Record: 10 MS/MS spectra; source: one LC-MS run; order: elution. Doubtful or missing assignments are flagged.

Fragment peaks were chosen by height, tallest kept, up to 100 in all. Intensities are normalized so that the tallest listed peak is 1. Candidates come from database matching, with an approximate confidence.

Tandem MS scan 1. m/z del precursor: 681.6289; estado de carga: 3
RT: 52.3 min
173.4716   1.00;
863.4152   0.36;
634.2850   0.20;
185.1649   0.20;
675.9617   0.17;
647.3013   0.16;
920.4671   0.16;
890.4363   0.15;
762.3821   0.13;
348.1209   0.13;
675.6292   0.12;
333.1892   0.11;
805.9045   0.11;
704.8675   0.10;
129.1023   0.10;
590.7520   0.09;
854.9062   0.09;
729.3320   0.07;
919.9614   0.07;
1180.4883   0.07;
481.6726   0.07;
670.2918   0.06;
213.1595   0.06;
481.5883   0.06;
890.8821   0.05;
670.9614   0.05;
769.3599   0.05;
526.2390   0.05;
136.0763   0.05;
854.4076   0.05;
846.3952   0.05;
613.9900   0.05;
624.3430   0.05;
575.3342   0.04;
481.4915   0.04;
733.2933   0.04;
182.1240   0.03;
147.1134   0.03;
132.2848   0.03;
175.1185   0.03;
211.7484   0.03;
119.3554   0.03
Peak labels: imm(Y) at 136.08 | y1 at 175.12 | y3 at 333.19 | y10(2+) at 590.75 | y6 at 634.29 | y11(2+) at 647.30 | p-H2O(3+) at 675.63 | p-NH3(3+) at 675.96 | b6-NH3 at 733.29 | y7 at 762.38 | y8 at 890.44 | y10 at 1180.49
Putative peptide: QTENNYLEC(cm)QKGEDTGR
P(correct): 90%

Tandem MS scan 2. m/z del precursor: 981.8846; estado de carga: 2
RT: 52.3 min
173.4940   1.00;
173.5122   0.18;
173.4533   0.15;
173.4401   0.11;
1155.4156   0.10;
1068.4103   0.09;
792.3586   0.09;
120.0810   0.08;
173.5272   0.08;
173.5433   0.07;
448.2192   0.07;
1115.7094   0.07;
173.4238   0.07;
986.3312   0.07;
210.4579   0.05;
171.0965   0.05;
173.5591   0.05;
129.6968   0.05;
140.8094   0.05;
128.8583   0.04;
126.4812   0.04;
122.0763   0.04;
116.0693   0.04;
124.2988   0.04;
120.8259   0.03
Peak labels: imm(F) at 120.08 | y4 at 448.22 | y8 at 792.36 | y10 at 1068.41 | y11 at 1155.42
Putative peptide: TSFSQEQSC(cm)DSAGEGSER
P(correct): 60%
Next best: other - 40%

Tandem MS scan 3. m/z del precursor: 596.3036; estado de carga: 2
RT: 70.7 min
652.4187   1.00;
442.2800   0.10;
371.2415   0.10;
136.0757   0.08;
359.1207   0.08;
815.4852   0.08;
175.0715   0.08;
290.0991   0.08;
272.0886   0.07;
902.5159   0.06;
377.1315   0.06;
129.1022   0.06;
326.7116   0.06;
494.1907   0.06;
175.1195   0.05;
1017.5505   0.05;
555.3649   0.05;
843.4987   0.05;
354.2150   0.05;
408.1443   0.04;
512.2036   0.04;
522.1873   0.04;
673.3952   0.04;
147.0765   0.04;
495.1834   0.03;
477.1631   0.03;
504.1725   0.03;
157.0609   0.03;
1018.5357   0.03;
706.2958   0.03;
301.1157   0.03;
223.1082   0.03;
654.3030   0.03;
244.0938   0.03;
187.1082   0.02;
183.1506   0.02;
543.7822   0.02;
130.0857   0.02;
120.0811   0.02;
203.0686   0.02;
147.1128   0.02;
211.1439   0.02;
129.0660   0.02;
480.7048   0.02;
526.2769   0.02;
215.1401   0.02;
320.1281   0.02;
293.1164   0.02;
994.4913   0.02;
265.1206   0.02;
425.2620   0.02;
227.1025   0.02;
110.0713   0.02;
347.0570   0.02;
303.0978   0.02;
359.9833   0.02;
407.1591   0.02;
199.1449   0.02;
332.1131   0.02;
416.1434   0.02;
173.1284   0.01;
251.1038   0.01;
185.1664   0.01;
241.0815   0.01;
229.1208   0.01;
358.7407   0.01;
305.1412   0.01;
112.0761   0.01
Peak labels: imm(Y) at 136.08 | a2 at 147.08 | b2-H2O at 157.06 | b2 at 175.07 | y1 at 175.12 | PL-CO internal at 183.15 | SD internal at 203.07 | PL internal at 211.14 | SY-CO internal at 223.11 | SY internal at 251.10 | b3-H2O at 272.09 | b3 at 290.10 | y6(2+) at 326.71 | y3-NH3 at 354.22 | b4-H2O at 359.12 | y3 at 371.24 | b4 at 377.13 | y4 at 442.28 | b5-H2O at 522.19 | y10-H2O(2+) at 543.78 | y5 at 555.36 | y6 at 652.42 | y7 at 815.49 | y8 at 902.52 | y9 at 1017.55
Putative peptide: SSDSYPLAPVR
P(correct): 99%

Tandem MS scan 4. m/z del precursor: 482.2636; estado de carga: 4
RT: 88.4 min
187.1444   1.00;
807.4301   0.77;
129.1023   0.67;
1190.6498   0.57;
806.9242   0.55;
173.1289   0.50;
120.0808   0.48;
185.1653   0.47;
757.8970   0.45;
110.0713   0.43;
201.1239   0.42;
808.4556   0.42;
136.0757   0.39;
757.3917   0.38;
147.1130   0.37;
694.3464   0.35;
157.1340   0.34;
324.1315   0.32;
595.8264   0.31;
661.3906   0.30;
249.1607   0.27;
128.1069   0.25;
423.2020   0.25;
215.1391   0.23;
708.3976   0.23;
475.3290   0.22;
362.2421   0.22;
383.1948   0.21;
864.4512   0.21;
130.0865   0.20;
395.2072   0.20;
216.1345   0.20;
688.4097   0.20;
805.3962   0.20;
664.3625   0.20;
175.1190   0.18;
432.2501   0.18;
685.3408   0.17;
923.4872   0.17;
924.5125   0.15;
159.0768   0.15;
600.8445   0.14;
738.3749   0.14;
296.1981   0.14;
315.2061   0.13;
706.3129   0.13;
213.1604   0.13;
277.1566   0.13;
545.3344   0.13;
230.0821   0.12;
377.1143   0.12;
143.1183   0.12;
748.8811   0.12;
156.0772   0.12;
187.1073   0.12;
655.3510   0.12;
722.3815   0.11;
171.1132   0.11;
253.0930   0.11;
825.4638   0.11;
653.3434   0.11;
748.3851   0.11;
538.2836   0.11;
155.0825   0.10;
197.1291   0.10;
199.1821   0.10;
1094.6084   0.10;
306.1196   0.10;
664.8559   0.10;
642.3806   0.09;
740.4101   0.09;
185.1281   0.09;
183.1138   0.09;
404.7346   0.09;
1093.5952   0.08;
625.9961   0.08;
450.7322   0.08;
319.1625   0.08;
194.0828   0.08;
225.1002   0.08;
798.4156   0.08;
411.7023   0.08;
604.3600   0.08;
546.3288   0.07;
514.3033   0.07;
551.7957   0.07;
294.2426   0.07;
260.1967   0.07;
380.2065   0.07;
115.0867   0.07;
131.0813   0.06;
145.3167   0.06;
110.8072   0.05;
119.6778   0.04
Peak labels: imm(H) at 110.07 | imm(F) at 120.08 | y1-H2O at 129.10 | y1-NH3 at 130.09 | y1 at 147.11 | a2 at 173.13 | b2-H2O at 183.11 | b2 at 201.12 | b3-H2O at 296.20 | ADH internal at 324.13 | y3 at 362.24 | PGID internal at 383.19 | y7(2+) at 404.73 | VADH internal at 423.20 | y4 at 475.33 | y15(3+) at 538.28 | y11(2+) at 595.83 | y5 at 604.36 | y12-H2O(2+) at 655.35 | y6 at 661.39 | y12(2+) at 664.36 | y14-H2O(2+) at 748.39 | y14-NH3(2+) at 748.88 | y14(2+) at 757.39 | y14(2+) 13C at 757.90 | y15-NH3(2+) at 798.42 | y15(2+) at 806.92 | y15(2+) 13C at 807.43 | y7 at 808.46 | y8 at 923.49 | y10 at 1093.60 | y11 at 1190.65
Putative peptide: VTIVADHPGIDFGELSKK
P(correct): 99%

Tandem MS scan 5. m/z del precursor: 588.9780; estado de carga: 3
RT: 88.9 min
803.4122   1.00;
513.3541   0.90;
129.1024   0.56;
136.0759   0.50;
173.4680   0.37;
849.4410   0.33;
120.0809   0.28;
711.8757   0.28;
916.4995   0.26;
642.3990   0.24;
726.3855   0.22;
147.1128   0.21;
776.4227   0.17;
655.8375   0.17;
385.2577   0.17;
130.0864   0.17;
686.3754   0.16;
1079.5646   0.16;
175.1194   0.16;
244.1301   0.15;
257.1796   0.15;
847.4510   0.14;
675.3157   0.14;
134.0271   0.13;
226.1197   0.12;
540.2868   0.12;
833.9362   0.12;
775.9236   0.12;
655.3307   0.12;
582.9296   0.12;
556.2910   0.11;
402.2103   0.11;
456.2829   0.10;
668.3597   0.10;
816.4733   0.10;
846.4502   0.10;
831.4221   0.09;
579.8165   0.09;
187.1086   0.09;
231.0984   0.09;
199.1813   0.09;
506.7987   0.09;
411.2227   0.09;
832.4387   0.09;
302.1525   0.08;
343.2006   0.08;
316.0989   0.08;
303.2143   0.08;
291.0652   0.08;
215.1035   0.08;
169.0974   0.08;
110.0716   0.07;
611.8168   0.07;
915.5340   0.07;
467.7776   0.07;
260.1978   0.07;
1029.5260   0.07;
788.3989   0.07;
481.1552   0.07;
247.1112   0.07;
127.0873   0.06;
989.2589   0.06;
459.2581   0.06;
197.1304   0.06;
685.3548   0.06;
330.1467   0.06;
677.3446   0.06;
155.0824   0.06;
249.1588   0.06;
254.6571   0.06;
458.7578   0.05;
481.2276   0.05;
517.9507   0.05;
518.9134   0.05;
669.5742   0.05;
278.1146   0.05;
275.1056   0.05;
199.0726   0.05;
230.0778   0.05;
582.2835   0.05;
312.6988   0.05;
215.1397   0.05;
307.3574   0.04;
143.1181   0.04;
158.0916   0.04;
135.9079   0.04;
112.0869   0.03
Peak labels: imm(R-NH3) at 112.09 | y1-H2O at 129.10 | y1-NH3 at 130.09 | imm(Y) at 136.08 | y1 at 147.11 | a2 at 187.11 | IT-H2O internal at 197.13 | b2 at 215.10 | IT internal at 215.14 | TE internal at 231.10 | DK internal at 244.13 | LC(cm)-CO internal at 247.11 | y4(2+) at 257.18 | LC(cm) internal at 275.11 | C(cm)E internal at 291.07 | y2 at 303.21 | y5-H2O(2+) at 312.70 | b3 at 343.20 | y6(2+) at 402.21 | b4 at 456.28 | y7(2+) at 458.76 | y7(2+) 13C at 459.26 | y4 at 513.35 | y8(2+) at 540.29 | y5 at 642.40 | y10(2+) at 655.33 | y10(2+) 13C at 655.84 | b6-H2O at 668.36 | b11(2+) at 675.32 | b6 at 686.38 | y11(2+) at 711.88 | y12(2+) at 775.92 | y12(2+) 13C at 776.42 | y6 at 803.41 | b7-H2O at 831.42 | b7 at 849.44 | y7 at 916.50 | y8 at 1079.56
Putative peptide: VDKITEYLC(cm)EPLRK
P(correct): 99%

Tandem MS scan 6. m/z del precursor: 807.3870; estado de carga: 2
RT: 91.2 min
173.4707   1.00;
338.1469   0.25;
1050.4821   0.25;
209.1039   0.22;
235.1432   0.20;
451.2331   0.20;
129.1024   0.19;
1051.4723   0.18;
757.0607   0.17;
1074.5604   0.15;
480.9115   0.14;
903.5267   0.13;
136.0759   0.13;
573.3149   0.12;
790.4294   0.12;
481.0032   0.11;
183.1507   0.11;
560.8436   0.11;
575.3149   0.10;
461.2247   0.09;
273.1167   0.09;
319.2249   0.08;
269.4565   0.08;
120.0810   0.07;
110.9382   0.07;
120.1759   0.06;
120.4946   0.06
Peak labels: y1-H2O at 129.10 | b2 at 209.10 | b3 at 338.15 | b4 at 451.23
Putative peptide: AHEILPNLVC(cm)C(cm)SAK
P(correct): 60%
Next best: other - 40%

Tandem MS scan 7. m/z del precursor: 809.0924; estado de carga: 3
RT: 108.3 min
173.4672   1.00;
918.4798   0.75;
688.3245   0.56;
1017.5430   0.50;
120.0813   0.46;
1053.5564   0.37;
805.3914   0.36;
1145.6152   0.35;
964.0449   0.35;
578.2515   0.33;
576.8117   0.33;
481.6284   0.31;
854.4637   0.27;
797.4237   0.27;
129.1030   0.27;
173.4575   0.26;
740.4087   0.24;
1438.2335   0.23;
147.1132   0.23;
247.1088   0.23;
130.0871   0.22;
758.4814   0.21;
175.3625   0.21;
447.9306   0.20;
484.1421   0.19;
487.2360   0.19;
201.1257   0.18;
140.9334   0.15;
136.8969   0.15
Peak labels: b2-NH3(2+) at 120.08 | b12(2+) at 576.81 | y4 at 578.25 | b7 at 740.41 | b8 at 797.42 | y6 at 805.39 | b9 at 854.46 | y7 at 918.48 | y8 at 1017.54 | b11 at 1053.56 | y9 at 1145.62
Putative peptide: RVAAQVDGGAQVQQVLNIEC(cm)LR
P(correct): 90%

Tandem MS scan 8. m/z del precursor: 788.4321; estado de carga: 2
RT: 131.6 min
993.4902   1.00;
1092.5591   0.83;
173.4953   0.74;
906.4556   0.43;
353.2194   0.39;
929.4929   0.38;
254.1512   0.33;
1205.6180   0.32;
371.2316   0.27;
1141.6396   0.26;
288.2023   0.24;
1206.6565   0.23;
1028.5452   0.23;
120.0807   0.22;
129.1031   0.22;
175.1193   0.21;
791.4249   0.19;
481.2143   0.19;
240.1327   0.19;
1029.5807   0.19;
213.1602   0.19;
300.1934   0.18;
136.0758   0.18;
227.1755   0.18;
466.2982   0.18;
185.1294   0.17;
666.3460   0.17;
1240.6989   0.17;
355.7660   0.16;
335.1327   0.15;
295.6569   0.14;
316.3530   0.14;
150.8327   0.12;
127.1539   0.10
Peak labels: y1 at 175.12 | b2 at 185.13 | VL internal at 213.16 | b3-H2O at 254.15 | y2 at 288.20 | SVL internal at 300.19 | b4-H2O at 353.22 | b4 at 371.23 | b5-H2O at 466.30 | y6 at 791.42 | y7 at 906.46 | y8-CH4SO at 929.49 | y8 at 993.49 | y9 at 1092.56 | y10-CH4SO at 1141.64
Putative peptide: LASVLVSDWM(ox)AVIR
P(correct): 99%

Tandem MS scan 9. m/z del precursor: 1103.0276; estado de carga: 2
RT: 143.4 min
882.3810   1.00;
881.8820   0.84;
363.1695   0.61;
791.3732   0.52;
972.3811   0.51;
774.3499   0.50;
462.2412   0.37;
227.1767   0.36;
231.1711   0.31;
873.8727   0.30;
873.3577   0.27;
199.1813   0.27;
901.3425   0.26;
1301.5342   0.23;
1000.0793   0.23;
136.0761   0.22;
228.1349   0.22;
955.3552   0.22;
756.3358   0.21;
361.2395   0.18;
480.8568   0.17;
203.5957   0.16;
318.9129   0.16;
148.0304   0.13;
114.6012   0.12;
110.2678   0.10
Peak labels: imm(Y) at 136.08 | y2 at 231.17 | b3 at 363.17 | b4 at 462.24 | b7-NH3 at 774.35 | b7 at 791.37
Putative peptide: YAQVTNNPENDGC(cm)INAVLLV
P(correct): 60%
Next best: other - 40%

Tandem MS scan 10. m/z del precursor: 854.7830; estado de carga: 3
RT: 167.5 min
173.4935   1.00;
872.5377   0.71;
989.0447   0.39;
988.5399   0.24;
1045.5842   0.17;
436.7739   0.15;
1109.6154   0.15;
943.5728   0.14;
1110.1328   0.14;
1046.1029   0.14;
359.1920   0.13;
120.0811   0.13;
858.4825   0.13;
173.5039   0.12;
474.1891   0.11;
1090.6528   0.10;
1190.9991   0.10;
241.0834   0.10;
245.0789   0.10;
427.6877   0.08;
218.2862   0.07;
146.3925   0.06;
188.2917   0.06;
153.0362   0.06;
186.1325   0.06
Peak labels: imm(F) at 120.08 | b2 at 245.08 | y7(2+) at 436.77 | b5 at 474.19 | y15(2+) at 858.48 | y7 at 872.54 | y8 at 943.57 | y17(2+) at 988.54 | y17(2+) 13C at 989.04 | y9 at 1090.65
Putative peptide: DETGAIFIDRDPAAFAPILNFLR
P(correct): 90%

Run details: The sample analysed here came from Homo sapiens. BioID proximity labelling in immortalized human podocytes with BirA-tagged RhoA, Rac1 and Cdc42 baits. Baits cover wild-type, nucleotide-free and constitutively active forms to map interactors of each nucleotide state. Doxycycline-induced BirA-Rho GTPase, 50 uM biotin 16 h, RIPA lysis, streptavidin pulldown, gel stacking band, trypsin digestion, nanoLC 3 h gradient, Orbitrap Fusion HCD, Mascot search. Sample details: material: immortalized podocytes, streptavidin pulldown; treatment: BioID bait Cdc42; genotype: wild type. For digestion, trypsin was used. Recorded on Orbitrap Fusion.